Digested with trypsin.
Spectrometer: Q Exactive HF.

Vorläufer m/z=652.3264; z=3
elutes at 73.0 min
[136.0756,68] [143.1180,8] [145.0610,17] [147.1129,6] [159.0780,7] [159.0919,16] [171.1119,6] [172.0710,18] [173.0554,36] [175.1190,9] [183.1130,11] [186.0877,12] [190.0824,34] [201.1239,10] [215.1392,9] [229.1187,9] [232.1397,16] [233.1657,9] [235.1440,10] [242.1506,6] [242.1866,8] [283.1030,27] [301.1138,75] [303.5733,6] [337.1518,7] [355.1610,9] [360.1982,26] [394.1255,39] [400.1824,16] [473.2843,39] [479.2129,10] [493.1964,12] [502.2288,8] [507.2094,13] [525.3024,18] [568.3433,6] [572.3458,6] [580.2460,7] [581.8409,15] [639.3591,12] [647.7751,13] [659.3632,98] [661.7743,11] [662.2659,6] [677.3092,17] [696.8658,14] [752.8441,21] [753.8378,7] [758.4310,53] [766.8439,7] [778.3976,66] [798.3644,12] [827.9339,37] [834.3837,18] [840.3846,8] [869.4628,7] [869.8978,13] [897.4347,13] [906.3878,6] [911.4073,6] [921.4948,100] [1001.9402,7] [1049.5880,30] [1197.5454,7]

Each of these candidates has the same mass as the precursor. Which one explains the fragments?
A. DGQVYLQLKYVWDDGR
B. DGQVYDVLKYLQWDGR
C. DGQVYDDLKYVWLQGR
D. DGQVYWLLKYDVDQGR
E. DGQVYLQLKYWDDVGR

Option: C; peptide: DGQVYDDLKYVWLQGR.

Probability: 99%
Peak annotations: 136.0756 -> immonium Y, 145.0610 -> a(2), 159.0919 -> immonium W, 173.0554 -> b(2), 175.1190 -> y(1), 186.0877 -> int. GQ, 201.1239 -> int. DL-CO, 229.1187 -> int. DL, 232.1397 -> y(2), 242.1506 -> int. LQ, 242.1866 -> int. LK, 283.1030 -> b(3)-H2O, 301.1138 -> b(3), 360.1982 -> y(3), 394.1255 -> int. YDD, 400.1824 -> b(4), 473.2843 -> y(4), 493.1964 -> int. VYDD, 507.2094 -> int. YDDL, 525.3024 -> y(8) 2+, 581.8409 -> y(9) 2+, 639.3591 -> y(10) 2+, 659.3632 -> y(5), 696.8658 -> y(11) 2+, 758.4310 -> y(6), 778.3976 -> y(12) 2+, 827.9339 -> y(13) 2+, 906.3878 -> b(8), 921.4948 -> y(7), 1049.5880 -> y(8), 1197.5454 -> b(10)